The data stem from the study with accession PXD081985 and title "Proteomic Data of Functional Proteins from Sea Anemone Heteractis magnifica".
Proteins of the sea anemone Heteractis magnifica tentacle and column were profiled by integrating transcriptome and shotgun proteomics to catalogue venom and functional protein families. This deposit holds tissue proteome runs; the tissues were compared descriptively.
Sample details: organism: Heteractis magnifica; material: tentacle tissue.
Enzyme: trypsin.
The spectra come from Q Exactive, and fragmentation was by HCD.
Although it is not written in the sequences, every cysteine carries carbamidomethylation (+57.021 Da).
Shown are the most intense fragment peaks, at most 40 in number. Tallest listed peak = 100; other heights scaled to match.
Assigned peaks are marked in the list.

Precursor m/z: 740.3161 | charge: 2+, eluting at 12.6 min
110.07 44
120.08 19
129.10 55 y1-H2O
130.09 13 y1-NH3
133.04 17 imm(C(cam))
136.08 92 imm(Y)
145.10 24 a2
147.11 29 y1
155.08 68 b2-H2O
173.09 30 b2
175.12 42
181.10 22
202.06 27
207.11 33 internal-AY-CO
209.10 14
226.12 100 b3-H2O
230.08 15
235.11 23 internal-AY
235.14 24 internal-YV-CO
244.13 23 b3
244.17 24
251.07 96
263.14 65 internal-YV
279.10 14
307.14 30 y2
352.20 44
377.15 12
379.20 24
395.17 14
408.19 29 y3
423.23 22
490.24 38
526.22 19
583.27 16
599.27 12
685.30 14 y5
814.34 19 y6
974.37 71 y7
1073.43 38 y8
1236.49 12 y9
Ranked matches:
#1 ATAYVCENYTCK (99%)
Chemical formula: C62H94N16O22S2